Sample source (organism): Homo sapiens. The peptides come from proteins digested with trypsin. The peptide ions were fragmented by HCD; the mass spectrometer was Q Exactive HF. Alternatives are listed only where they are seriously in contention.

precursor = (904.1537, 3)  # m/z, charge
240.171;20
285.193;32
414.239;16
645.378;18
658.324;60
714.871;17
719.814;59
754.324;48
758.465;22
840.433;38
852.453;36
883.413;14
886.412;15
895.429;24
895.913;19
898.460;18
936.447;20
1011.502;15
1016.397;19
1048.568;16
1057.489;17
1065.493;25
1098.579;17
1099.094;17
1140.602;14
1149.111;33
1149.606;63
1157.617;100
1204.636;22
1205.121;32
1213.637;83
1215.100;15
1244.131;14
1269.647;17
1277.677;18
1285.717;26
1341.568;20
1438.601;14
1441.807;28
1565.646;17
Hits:
  (+57.02)-VKETTYYDVLGVKPNATQEELKK, probability 0.30
  VK(+57.02)ETTYYDVLGVKPNATQEELKK, probability 0.05
Fragment matches (best match):
b2: 285.193
b3: 414.239
precursor-NH3^3: 898.460
b8: 1057.489
y19^2: 1098.579
y10-NH3: 1140.602
y20^2: 1149.111
y20^2 13C: 1149.606
y10: 1157.617
y21-H2O^2: 1204.636
y21-NH3^2: 1205.121
y21^2: 1213.637
b10: 1269.647
y22^2: 1277.677
y11: 1285.717
y13: 1441.807